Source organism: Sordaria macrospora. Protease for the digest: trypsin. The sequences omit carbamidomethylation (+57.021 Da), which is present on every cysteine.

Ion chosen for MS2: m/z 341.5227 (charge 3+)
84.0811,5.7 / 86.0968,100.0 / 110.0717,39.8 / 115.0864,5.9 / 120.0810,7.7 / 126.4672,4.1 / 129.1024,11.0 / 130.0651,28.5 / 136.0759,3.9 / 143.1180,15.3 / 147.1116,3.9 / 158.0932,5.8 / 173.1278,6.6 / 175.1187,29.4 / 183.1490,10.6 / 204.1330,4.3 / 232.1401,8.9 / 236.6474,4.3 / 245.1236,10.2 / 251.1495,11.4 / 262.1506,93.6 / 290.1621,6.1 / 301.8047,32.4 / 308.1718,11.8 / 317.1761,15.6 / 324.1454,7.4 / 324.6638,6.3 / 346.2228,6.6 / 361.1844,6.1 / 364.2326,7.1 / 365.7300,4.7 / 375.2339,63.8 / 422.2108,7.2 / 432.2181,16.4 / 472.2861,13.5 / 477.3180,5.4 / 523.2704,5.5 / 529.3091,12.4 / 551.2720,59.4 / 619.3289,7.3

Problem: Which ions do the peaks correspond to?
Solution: immonium L/I (86.0968), immonium H (110.0717), a2+ (143.1180), y1-NH3+ (158.0932), y1+ (175.1187), y4++ (236.6474), y2-NH3+ (245.1236), y2+ (262.1506), b3-H2O+ (290.1621), b3+ (308.1718), int HW (324.1454), b6++ (324.6638), y3+ (375.2339), y4+ (472.2861), y5+ (529.3091), b5+ (551.2720)

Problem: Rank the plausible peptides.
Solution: GIHWGPISR, probability 0.99
Looks chimeric with: HIILLAEGR, 3+, precursor 341.21. Ions: y2+ (232.1401), b2+ (251.1495), y3+ (361.1844), b3+ (364.2326), y4+ (432.2181), b4+ (477.3180)